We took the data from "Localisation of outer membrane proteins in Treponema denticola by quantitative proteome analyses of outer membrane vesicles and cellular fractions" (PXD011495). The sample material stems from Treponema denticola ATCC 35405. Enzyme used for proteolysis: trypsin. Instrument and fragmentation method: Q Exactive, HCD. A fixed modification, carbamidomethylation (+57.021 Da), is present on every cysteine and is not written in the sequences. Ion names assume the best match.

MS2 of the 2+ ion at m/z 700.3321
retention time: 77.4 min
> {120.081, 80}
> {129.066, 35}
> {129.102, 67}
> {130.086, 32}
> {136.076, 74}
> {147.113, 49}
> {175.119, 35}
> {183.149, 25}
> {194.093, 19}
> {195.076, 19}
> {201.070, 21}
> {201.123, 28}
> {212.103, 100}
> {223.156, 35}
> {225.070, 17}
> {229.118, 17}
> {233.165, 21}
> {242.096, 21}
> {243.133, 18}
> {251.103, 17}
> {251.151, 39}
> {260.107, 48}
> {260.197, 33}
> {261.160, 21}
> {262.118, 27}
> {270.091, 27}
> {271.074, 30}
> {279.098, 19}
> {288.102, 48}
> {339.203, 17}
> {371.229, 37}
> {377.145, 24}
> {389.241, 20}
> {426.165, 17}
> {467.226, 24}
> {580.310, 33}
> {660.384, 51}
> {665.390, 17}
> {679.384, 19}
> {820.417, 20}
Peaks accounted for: imm. F (120.08) | a1 (129.07) | y1-H2O (129.10) | y1-NH3 (130.09) | imm. Y (136.08) | y1 (147.11) | IE internal (243.13) | DY-CO internal (251.10) | a2 (260.11) | y2 (260.20) | NF internal (262.12) | b2-H2O (270.09) | b2-NH3 (271.07) | DY internal (279.10) | b2 (288.10) | y3-H2O (371.23) | NFD internal (377.15) | y3 (389.24) | FDY internal (426.17) | y5 (665.39)
Peptide: [+42.0106]-NMANFDYIEIK
Probability: 70%
Runners-up: something unlisted (30%)